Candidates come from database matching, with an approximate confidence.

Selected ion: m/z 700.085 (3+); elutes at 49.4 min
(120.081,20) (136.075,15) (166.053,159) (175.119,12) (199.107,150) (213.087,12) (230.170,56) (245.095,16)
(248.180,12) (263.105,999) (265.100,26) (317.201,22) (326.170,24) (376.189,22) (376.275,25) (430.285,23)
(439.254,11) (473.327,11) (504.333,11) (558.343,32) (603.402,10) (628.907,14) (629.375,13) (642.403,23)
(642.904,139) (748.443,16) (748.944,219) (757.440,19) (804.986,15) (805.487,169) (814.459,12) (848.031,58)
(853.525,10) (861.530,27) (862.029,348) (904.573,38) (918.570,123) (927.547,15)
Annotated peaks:
mz,ion
166.05,y(1) +M(+15.99)
263.11,y(2) +P
376.19,y(3) +I
317.20,b(1) +(+229.16)-S
430.29,b(2) +I
558.34,b(3) +Q
629.38,b(4) +A
757.44,b(5) +Q
814.46,b(6) +G
927.55,b(7) +I
642.90,b(8)^2+ +K(+229.16)
748.94,b(10)^2+ +PD
805.49,b(11)^2+ +L
862.03,b(12)^2+ +L
918.57,b(13)^2+ +I
199.11,y(2)-CH4SO
245.10,y(2)-H2O
213.09,internal PD
326.17,internal PDL
439.25,internal PDLL
230.17,tag ion
Best match: (+229.16)-SIQAQGIK(+229.16)PDLLIPM(+15.99)
Confidence: confident
Formula: C89[13C]8H166N20[15N]2O26S; Monoisotopic mass: 2097.2273 Da; Intensity explained: 88%; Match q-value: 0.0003; Observed mass: 2097.233 Da; Cleavage: one end was not made by the enzyme

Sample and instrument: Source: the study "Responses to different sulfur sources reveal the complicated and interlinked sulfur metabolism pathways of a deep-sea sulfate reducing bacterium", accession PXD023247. The sample is from Oceanidesulfovibrio marinus. The sample: run type: fraction series; strain: CS1; material: cells. The proteins underwent trypsin digestion. The instrument in this experiment was Q Exactive Plus; ions were fragmented by HCD.